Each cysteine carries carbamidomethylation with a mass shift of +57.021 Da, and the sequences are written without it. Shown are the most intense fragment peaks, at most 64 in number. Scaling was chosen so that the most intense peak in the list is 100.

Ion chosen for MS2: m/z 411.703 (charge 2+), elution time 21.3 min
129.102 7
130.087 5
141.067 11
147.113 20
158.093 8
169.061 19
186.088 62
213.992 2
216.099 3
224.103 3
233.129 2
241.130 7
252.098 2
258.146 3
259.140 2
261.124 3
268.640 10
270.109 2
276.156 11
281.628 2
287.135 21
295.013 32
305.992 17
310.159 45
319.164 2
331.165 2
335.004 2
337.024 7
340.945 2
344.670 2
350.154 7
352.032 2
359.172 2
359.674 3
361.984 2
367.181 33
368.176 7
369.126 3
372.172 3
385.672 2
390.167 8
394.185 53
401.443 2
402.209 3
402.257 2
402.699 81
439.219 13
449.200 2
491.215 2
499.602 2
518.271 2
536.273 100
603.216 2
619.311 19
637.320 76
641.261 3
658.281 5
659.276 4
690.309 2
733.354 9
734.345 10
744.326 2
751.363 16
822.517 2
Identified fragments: {"147.113": "y1", "276.156": "y2", "439.219": "y3", "536.273": "y4", "268.640": "y4^2", "637.320": "y5", "319.164": "y5^2", "751.363": "y6", "186.088": "b2", "287.135": "b3", "129.102": "y1-H2O", "130.087": "y1-NH3", "258.146": "y2-H2O", "619.311": "y5-H2O", "310.159": "y5-H2O^2", "733.354": "y6-H2O", "367.181": "y6-H2O^2", "169.061": "b2-NH3", "270.109": "b3-NH3", "658.281": "b6-H2O", "158.093": "a2", "259.140": "a3", "402.699": "precursor-H2O^2", "216.099": "NT internal", "233.129": "PY-CO internal", "261.124": "PY internal", "390.167": "PYE internal", "491.215": "TPYE internal"}
Potential peptides:
* ANTPYEK	confident, 99%
PTMs: none
Monoisotopic mass: 821.3919 Da
Share of listed intensity explained: 74%
From protein: Ubiquitin-conjugating enzyme E2 T (UBE2T, Q9NPD8)
Location: 42-48

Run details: The sample was obtained from Homo sapiens. Fragmentation technique: HCD.